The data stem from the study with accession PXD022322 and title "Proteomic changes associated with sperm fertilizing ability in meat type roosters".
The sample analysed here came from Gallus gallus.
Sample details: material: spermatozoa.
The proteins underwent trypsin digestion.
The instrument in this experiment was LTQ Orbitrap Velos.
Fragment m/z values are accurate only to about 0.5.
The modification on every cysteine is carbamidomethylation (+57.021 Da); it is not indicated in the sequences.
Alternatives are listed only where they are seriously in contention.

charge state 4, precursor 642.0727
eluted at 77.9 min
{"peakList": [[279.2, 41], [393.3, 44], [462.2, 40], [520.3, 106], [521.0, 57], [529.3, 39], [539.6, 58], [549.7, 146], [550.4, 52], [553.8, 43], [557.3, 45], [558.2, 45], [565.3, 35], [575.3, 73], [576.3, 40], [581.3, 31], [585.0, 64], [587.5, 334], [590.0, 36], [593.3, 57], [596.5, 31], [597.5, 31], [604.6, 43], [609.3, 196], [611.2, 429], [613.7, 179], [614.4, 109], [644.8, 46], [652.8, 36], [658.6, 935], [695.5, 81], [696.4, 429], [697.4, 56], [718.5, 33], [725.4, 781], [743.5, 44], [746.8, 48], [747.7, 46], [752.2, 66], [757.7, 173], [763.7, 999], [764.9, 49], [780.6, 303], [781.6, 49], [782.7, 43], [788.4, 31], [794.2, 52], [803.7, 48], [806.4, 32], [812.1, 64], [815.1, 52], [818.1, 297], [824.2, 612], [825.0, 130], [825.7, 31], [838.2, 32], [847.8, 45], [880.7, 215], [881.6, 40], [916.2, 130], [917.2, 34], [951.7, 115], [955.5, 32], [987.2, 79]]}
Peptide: GGYDSIAAAISGLTHITGHEGGEPVR (confidence 0.99)
Mods: none
Molecular formula: C110H173N33O38
Theoretical neutral mass: 2564.2619 Da
Error: -0.1 ppm
Matched intensity: 74%
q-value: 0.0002
Measured neutral mass: 2564.262 Da
Identified fragments:
557.3 → y5
614.4 → y6
695.5 → y13 2+
780.6 → y15 2+
824.2 → y16 2+
549.7 → y16 3+
880.7 → y17 2+
587.5 → y17 3+
916.2 → y18 2+
611.2 → y18 3+
951.7 → y19 2+
987.2 → y20 2+
658.6 → y20 3+
696.4 → y21 3+
763.7 → y23 3+
818.1 → y24 3+
593.3 → b6
806.4 → b9
575.3 → b6-H2O
788.4 → b9-H2O
725.4 → y22 3+ or y7-H2O
757.7 → y23-H2O 3+ or y23-NH3 3+